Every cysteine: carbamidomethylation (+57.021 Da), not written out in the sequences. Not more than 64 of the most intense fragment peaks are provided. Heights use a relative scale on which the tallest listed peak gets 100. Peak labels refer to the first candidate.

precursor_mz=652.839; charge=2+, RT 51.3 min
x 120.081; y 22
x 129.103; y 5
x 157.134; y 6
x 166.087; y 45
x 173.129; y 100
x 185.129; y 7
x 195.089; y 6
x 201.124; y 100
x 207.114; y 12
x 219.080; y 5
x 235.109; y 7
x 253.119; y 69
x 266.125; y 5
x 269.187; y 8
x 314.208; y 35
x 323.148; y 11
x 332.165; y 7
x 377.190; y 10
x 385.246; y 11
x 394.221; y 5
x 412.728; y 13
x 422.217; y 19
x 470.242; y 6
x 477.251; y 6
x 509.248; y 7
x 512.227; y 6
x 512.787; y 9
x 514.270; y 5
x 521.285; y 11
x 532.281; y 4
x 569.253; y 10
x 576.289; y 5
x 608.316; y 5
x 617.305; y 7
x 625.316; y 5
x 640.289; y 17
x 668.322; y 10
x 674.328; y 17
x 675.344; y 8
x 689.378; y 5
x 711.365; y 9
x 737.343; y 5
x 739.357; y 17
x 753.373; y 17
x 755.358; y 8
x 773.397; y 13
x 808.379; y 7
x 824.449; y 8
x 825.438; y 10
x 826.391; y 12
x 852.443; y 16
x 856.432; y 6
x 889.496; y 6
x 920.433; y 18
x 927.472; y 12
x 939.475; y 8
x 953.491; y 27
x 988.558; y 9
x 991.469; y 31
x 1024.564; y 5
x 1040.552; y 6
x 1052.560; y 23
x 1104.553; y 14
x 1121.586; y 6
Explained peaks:
m/z 166.087: y1
m/z 253.119: y2
m/z 617.305: y5
m/z 674.328: y6
m/z 773.397: y7
m/z 920.433: y8
m/z 991.469: y9
m/z 1104.553: y10
m/z 201.124: b2
m/z 314.208: b3
m/z 385.246: b4
m/z 532.281: b5
m/z 825.438: b8
m/z 953.491: b9
m/z 477.251: b9²⁺
m/z 1052.560: b10
m/z 235.109: y2-H2O
m/z 856.432: y8-CH4SO
m/z 927.472: y9-CH4SO
m/z 1040.552: y10-CH4SO
m/z 514.270: b5-H2O
m/z 889.496: b9-CH4SO
m/z 988.558: b10-CH4SO
m/z 1121.586: b11-H2O
m/z 173.129: a2
m/z 1024.564: a10
m/z 157.134: internal LA-CO
m/z 185.129: internal LA
m/z 195.089: internal GH
m/z 219.080: internal AM(ox)
m/z 266.125: internal HQ
m/z 323.148: internal GHQ
m/z 332.165: internal LAM(ox)
m/z 422.217: internal VGHQ
m/z 120.081: imm(F)
Best match: SLLAM(ox)VGHQVSF
Reliability: 0.99
Other candidates: none in contention
Mods: oxidation on M5
Chemical formula: C58H93N15O17S
Calculated monoisotopic mass: 1303.6595 Da
Share of listed intensity explained: 72%
Bonds covered: 10 of 11
Organism: Homo sapiens
Residues whose order the peaks leave open: S1-L2

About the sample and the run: Biological source: Homo sapiens. The technique used to fragment the peptides was HCD.